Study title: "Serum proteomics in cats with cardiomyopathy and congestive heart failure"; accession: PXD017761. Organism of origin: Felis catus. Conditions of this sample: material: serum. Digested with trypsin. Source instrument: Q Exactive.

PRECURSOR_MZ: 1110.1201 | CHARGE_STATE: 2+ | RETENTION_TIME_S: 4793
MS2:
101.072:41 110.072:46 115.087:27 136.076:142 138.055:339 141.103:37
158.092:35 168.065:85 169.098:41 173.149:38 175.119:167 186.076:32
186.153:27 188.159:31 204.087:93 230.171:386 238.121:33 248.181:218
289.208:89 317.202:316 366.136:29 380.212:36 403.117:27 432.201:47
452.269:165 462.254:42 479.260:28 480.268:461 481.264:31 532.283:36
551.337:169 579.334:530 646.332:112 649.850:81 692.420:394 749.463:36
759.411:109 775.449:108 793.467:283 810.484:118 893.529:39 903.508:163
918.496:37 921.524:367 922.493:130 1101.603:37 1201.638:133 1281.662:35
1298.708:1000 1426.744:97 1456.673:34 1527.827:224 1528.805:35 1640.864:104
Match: (tmt)-SYVLTQPPSVSVSLGQTAR
Estimated confidence: 99%
Modified residues: a TMT 6/10/11-plex tag on the N-terminus
Formula: C95[13C]4H164N25[15N]O31
Precursor mass error: +4.3 ppm
Matched intensity: 73%
Backbone bonds with an ion: 10 of 18
From protein: Ig-like domain-containing protein (A0ABI7YVX6)
Location: 20-38
Observed mass: 2218.226 Da
Specificity: one end was not made by the enzyme
Residues whose order the peaks leave open: P8-V10, S11-L14, G15-A18
Assigned peaks:
* 1298.708 = y(13)
* 579.334 = b(3)
* 480.268 = b(2)
* 692.420 = b(4)
* 230.171 = tag ion
* 921.524 = b(6)
* 317.202 = b(1)
* 793.467 = b(5)
* 1527.827 = y(15)
* 551.337 = a(3)
* 175.119 = y(1)
* 452.269 = a(2)
* 903.508 = b(6)-H2O
* 136.076 = imm Y
* 1201.638 = y(12)
* 775.449 = b(5)-H2O
* 289.208 = a(1)
* 649.850 = y(13)++
* 462.254 = b(2)-H2O
* 101.072 = imm Q
* 893.529 = a(6)
* 1101.603 = precursor-NH3++
* 918.496 = y(9)
* 532.283 = y(5)
* 158.092 = y(1)-NH3
* 1281.662 = y(13)-NH3